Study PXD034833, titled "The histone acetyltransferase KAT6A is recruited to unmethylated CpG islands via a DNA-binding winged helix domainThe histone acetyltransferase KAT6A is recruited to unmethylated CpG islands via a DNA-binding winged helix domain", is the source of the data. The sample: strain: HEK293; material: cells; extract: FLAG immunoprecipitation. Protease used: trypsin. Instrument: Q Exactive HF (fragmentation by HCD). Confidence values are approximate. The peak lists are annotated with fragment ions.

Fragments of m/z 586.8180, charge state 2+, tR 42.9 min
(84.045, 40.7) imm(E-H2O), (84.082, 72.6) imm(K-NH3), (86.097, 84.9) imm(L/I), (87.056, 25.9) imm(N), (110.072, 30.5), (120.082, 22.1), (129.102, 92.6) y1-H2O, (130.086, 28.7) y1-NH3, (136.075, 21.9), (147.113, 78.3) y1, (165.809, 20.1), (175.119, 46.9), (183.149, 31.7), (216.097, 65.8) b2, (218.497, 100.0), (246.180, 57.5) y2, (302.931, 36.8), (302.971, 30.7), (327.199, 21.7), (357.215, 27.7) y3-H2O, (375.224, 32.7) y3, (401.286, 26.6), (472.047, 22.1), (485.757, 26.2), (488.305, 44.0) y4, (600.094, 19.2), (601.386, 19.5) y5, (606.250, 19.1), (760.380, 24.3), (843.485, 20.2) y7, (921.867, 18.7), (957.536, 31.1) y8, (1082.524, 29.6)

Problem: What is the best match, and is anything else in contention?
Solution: TNNNQILEVK, 99%

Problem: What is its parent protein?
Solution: Protein AF-9 (MLLT3, P42568), residues 473 to 482.

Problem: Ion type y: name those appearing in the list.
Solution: y1, y2, y3, y4, y5, y7 and y8.